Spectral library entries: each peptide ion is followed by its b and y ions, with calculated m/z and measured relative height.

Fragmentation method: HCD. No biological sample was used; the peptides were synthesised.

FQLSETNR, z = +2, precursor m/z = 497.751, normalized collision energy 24
175.119 2 y1
276.134 59 b2
289.162 2 y2
360.188 1 y6++
389.218 8 b3
390.210 4 y3
424.217 4 y7++
519.252 7 y4
606.284 39 y5
719.368 100 y6
847.427 3 y7

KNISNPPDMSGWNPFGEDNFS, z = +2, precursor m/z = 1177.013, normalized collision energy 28
243.145 4 b2
253.118 7 y2
356.229 10 b3
443.261 13 b4
482.188 2 y4
557.304 68 b5
611.231 2 y5
654.357 10 b6
668.252 9 y6
721.330 3 b13++
769.856 4 b14++
815.321 7 y7
843.391 5 b15++
866.437 13 b8
871.901 3 b16++
912.373 100 y8
936.423 3 b17++
993.936 4 b18++
997.477 15 b9
1026.416 18 y9
1050.958 6 b19++
1084.509 13 b10
1124.492 30 b20++
1141.531 6 b11
1327.610 16 b12
1441.653 32 b13

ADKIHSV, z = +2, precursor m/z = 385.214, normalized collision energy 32
118.086 35 y1
187.071 36 b2
205.118 79 y2
283.158 24 b5++
292.182 21 y5++
315.166 11 b3
326.674 25 b6++
342.177 100 y3
349.695 44 y6++
428.250 29 b4
455.261 33 y4
565.309 37 b5
583.356 42 y5
652.341 8 b6
698.383 37 y6

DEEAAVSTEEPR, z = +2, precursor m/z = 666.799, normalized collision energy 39
175.119 34 y1
245.077 99 b2
272.172 97 y2
374.119 52 b3
401.214 13 y3
445.157 32 b4
516.194 9 b5
631.305 15 y5
718.337 100 y6
817.405 66 y7
888.442 67 y8
959.479 35 y9
1088.522 19 y10

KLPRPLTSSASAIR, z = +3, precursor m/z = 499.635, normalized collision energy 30
175.119 3 y1
242.186 3 b2
446.272 3 y4
517.309 3 y5
604.341 4 y6
605.351 1 b12++
628.359 100 y12++
684.902 18 y13++
691.373 2 y7
1002.558 2 y10

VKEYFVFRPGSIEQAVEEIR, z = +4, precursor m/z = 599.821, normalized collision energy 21
175.119 6 y1
228.171 3 b2
273.648 3 y4++
288.203 9 y2
323.182 28 y5++
358.701 7 y6++
383.710 3 b6++
417.246 19 y3
422.730 12 y7++
487.251 3 y8++
518.277 16 b13+++
535.295 8 b8++
546.288 100 y4
560.963 22 b14+++
584.642 34 b15+++
617.665 5 b16+++
645.357 64 y5
655.848 19 b11++
660.679 1 b17+++
667.345 3 b5
712.390 57 b12++
716.394 40 y6
766.413 2 b6
776.912 61 b13++
815.931 2 y14++
840.941 57 b14++
844.452 12 y7
876.459 78 b15++
925.994 7 b16++
1069.583 2 b8

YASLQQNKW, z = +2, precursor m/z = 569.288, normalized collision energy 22
205.097 51 y1
235.108 70 b2
322.140 25 b3
333.192 10 y2
352.180 3 y5++
408.722 2 y6++
435.224 6 b4
447.235 12 y3
452.238 22 y7++
467.243 6 b8++
487.756 6 y8++
563.282 11 b5
575.294 23 y4
691.341 7 b6
703.352 32 y5
805.384 8 b7
816.436 16 y6
903.468 100 y7
933.479 24 b8
974.505 17 y8

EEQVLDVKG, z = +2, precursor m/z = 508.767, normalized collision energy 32
204.134 100 y2
259.092 15 b2
266.160 5 y5++
303.203 84 y3
379.724 2 y7++
387.151 18 b3
418.230 68 y4
486.219 6 b4
531.314 92 y5
630.382 45 y6
758.441 23 y7
887.483 3 y8

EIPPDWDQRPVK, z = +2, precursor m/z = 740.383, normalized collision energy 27
243.134 3 b2
570.793 4 y9++
619.320 100 y10++
627.394 4 y5
675.862 1 y11++
928.500 1 y7
1140.580 5 y9
1237.632 5 y10

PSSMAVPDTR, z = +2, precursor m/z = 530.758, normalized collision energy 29
185.092 43 b2
272.124 24 b3
276.167 100 y2
403.165 10 b4
474.202 31 b5
488.246 82 y4
573.270 29 b6
587.315 41 y5
658.352 58 y6
785.350 11 b8
789.392 31 y7
876.424 82 y8
963.456 73 y9

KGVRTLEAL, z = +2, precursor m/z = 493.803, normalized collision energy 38
132.102 73 y1
186.124 1 b2
203.139 36 y2
271.674 4 b5++
285.192 2 b3
328.216 7 b6++
332.182 1 y3
392.737 19 b7++
428.256 10 b8++
441.293 8 b4
542.341 7 b5
655.425 16 b6
702.414 8 y6
784.468 82 b7
801.483 13 y7
855.505 34 b8
858.504 100 y8

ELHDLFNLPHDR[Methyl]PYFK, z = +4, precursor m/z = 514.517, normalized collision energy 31
147.113 5 y1
294.181 3 y2
358.522 14 y8+++
380.193 3 b3
420.224 3 y6++
488.754 30 y7++
495.220 7 b4
537.280 100 y8++
554.297 3 y4
593.822 7 y9++
604.978 9 y14+++
608.304 13 b5
636.985 1 b15+++
650.844 10 y10++
724.414 8 y5
755.372 9 b6
839.441 10 y6
869.415 15 b7
976.500 5 y7
982.499 2 b8
1073.553 5 y8

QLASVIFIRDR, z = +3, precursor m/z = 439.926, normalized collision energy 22
175.119 4 y1
242.150 5 b2
353.703 8 y5++
410.245 30 y6++
459.780 31 y7++
503.296 63 y8++
538.814 100 y9++
595.356 9 y10++